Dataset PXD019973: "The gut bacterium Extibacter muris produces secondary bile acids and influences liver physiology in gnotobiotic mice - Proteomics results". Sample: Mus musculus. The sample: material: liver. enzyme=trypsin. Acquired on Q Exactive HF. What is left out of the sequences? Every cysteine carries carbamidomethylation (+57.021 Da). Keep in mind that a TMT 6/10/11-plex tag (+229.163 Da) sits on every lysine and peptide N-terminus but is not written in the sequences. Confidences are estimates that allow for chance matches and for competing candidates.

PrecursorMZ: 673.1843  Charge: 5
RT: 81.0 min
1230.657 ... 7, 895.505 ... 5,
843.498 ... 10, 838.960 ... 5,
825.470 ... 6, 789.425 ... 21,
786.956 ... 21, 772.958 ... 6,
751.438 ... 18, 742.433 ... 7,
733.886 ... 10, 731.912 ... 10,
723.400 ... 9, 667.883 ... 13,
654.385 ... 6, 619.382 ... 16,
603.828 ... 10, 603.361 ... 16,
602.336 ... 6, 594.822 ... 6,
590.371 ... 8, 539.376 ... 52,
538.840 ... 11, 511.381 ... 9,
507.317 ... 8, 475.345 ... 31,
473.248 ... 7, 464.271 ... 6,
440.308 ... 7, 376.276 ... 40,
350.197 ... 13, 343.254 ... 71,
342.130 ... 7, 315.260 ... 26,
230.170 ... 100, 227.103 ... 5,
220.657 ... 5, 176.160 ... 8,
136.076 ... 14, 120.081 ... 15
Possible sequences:
#1 IPVPEDKYTALVDQEEKEDVK (99%)
Modified residues: only the fixed ones
Chemical formula: C140[13C]16H253N29[15N]4O47
Explained intensity: 83%
Bonds covered: 15 of 20
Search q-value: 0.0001
Protein match: ATP synthase peripheral stalk subunit d, mitochondrial (Atp5pd, Q9DCX2)
Position in protein: 79-99
Taxon: Mus musculus
Neutral mass: 3360.885 Da
Fragment ions:
136.076 imm. Y
227.103 int(PE)
230.170 intact tag
315.260 a1
342.130 int(PED)
343.254 b1
376.276 y1
440.308 b2
475.345 y2
511.381 a3
538.840 y5 2+
539.376 b3
590.371 y3
602.336 int(EDK)
603.361 y6 2+
619.382 b7 2+
667.883 y7 2+
723.400 y8-NH3 2+
731.912 y8 2+
742.433 b9-H2O 2+
751.438 b9 2+
786.956 b10 2+
789.425 y9 2+
838.960 y10 2+
843.498 b11 2+
895.505 y11 2+